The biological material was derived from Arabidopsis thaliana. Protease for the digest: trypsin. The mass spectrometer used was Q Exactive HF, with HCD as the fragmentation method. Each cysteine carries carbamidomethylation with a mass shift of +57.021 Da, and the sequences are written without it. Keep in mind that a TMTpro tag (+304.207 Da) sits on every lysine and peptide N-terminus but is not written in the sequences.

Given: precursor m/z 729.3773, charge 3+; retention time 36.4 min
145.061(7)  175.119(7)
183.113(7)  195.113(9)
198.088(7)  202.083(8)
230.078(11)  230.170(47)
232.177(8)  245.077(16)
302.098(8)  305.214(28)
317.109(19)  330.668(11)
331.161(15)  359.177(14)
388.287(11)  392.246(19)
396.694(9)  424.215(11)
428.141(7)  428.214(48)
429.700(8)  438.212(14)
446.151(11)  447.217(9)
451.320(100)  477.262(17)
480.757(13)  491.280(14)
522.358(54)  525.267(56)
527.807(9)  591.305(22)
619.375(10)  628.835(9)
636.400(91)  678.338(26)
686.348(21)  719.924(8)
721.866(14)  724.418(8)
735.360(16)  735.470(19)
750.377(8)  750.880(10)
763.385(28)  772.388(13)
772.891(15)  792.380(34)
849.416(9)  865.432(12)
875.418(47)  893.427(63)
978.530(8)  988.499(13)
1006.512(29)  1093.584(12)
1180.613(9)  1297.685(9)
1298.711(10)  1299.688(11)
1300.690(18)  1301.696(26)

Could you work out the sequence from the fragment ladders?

Precursor neutral mass is 2185.110 Da (m/z 729.3773, charge state 3+).

y ladder from the C-terminus, baseline water + proton = 19.018:
y1 451.320: +432.302 = K(+304.21)
y2 522.358: +71.038 = A
y3 636.400: +114.042 = N
y4 735.470: +99.070 = V
y 1093.584: +358.114 = a stretch of undetermined residues
y 1180.613: +87.029 = S
The whole peptide (MH+) lies 1005.50 above the last y ion, matching a stretch of undetermined residues

b fragments, read from the N-terminus, starting with one proton (1.007):
b2 477.262: +476.255 = a gap that could be D + G, after taking off the terminal +304.21
b3 591.305: +114.043 = N
b4 678.338: +87.033 = S
b5 735.360: +57.022 = G
b6 792.380: +57.020 = G
b7 893.427: +101.047 = T
b8 1006.512: +113.085 = L/I

Combined: <476.255>NSGGTLS<358.114>VNAK. These steps give only the mass of each gap. Read L as L or I.

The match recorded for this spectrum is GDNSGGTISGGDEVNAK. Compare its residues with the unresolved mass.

The gap of 476.255 is [+304.2071]-GD, calculated 476.256.
The gap of 358.114 is GGDE, calculated 358.112.
Total: 2185.111 Da calculated, 2185.110 Da from the precursor.

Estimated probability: 99%
Assigned peaks: int. SG = 145.061, int. NS = 202.083, int. DN = 230.078, int. DE = 245.077, int. GDE = 302.098, tag ion = 305.214, int. DNS = 317.109, y1+ = 451.320, b2+ = 477.262, y2+ = 522.358, b3+ = 591.305, y3-NH3+ = 619.375, y3+ = 636.400, b4+ = 678.338, b5+ = 735.360, y4+ = 735.470, b6+ = 792.380, a7+ = 865.432, b7-H2O+ = 875.418, b7+ = 893.427, b8-H2O+ = 988.499, b8+ = 1006.512, y8+ = 1093.584, y9+ = 1180.613